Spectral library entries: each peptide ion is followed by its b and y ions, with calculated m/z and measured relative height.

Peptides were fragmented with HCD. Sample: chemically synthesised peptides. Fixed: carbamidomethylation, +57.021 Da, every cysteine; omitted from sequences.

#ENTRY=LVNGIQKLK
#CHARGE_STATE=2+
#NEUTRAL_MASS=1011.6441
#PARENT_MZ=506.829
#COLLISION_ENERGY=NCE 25
M/Z           norm. int.    assignment
147.113       28            y1
213.160       37            b2
260.197       7             y2
327.203       9             b3
343.732       2             y6²⁺
384.224       3             b4
388.292       5             y3
400.753       51            y7²⁺
450.287       27            y8²⁺
497.308       39            b5
516.350       11            y4
625.367       2             b6
629.434       4             y5
686.456       20            y6
753.462       3             b7
800.499       100           y7
866.546       12            b8
899.567       5             y8

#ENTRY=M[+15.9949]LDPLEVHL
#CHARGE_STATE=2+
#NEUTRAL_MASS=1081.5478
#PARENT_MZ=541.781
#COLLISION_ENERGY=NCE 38
M/Z           norm. int.    assignment
132.102       2             y1
261.127       38            b2
269.161       100           y2
354.208       8             y6²⁺
368.229       20            y3
376.154       21            b3
497.272       11            y4
610.356       7             y5
707.409       39            y6
814.401       2             b7
822.436       8             y7
935.520       1             y8

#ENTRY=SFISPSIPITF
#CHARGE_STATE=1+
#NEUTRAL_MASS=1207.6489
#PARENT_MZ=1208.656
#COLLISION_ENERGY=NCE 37
M/Z           norm. int.    assignment
166.086       14            y1
235.108       100           b2
267.134       74            y2
348.192       59            b3
380.218       5             y3
435.224       36            b4
477.271       32            y4
532.277       10            b5
590.355       2             y5
619.309       4             b6
732.393       1             b7
774.440       1             y7
829.445       1             b8

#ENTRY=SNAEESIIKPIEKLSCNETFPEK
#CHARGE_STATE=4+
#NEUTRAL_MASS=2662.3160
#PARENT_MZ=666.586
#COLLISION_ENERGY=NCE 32
M/Z           norm. int.    assignment
147.113       43            y1
202.082       100           b2
273.119       16            b3
276.155       9             y2
373.208       97            y3
520.277       19            y4
621.324       19            y5
711.714       28            y18³⁺
750.367       23            y6
754.728       43            y19³⁺
797.742       19            y20³⁺
797.893       10            y13²⁺
821.421       62            y21³⁺
846.419       85            y14²⁺
859.435       17            y22³⁺
910.467       39            y15²⁺
967.009       29            y16²⁺
1022.007      27            b18²⁺
1111.472      31            y9
1224.557      18            y10

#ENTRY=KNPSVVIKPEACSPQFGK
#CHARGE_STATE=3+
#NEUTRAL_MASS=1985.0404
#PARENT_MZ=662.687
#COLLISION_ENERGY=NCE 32
M/Z           norm. int.    assignment
147.113       15            y1
204.134       23            y2
240.134       7             y4²⁺
243.145       20            b2
351.203       17            y3
526.298       3             b5
560.758       33            y10²⁺
576.314       21            y5
624.806       19            y11²⁺
681.348       3             y12²⁺
730.882       11            y13²⁺
738.451       16            b7
780.416       10            y14²⁺
818.430       2             b15²⁺
823.377       11            y7
823.932       9             y15²⁺
866.546       4             b8
872.459       70            y16²⁺
894.414       20            y8
929.480       15            y17²⁺
1023.456      8             y9
1120.509      100           y10
1248.604      19            y11
1361.688      11            y12
1460.757      3             y13

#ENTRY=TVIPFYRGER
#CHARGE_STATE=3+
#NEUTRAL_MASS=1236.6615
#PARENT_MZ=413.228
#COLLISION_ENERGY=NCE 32
M/Z           norm. int.    assignment
175.119       9             y1
201.123       17            b2
259.146       1             y4²⁺
304.162       1             y2
314.207       1             b3
340.677       2             y5²⁺
361.183       2             y3
414.212       5             y6²⁺
462.738       100           y7²⁺
517.284       1             y4
519.280       68            y8²⁺
568.814       6             y9²⁺
680.347       1             y5
827.416       1             y6
924.469       2             y7

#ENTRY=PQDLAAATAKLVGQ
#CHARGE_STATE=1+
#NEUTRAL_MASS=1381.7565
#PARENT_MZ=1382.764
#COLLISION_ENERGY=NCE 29
M/Z           norm. int.    assignment
226.119       2             b2
341.146       7             b3
454.230       8             b4
525.267       10            b5
544.345       11            y5
596.304       11            b6
615.382       7             y6
667.341       12            b7
716.430       10            y7
768.389       12            b8
787.467       10            y8
839.426       13            b9
858.504       7             y9
929.541       3             y10
967.521       24            b10
1042.625      7             y11
1080.605      61            b11
1157.652      4             y12
1179.673      100           b12
1236.695      22            b13

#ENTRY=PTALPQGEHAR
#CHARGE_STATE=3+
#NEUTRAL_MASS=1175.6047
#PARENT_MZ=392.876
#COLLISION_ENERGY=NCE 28
M/Z           norm. int.    assignment
175.119       5             y1
192.111       3             y3²⁺
199.108       10            b2
246.156       3             y2
270.145       10            b3
285.143       3             y5²⁺
383.229       26            b4
397.699       100           y7²⁺
454.241       20            y8²⁺
466.235       6             b9²⁺
480.282       4             b5
489.759       8             y9²⁺
512.258       5             y4
540.283       16            y10²⁺
569.279       32            y5
697.338       11            y6
794.390       42            y7
794.404       42            b8
907.474       3             y8

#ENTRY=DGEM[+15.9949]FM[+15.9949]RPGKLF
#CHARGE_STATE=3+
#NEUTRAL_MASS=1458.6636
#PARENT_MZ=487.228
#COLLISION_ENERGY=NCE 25
M/Z           norm. int.    assignment
166.086       19            y1
173.056       19            b2
279.170       7             y2
281.173       1             y5²⁺
302.098       14            b3
359.224       24            y6²⁺
407.265       1             y3
432.742       24            y7²⁺
449.134       6             b4
450.173       4             b7²⁺
464.287       1             y4
506.276       70            y8²⁺
561.340       17            y5
579.794       100           y9²⁺
591.258       1             b10²⁺
596.202       1             b5
644.315       36            y10²⁺
647.800       6             b11²⁺
672.826       15            y11²⁺
717.441       1             y6
743.237       1             b6
864.476       1             y7
1011.544      1             y8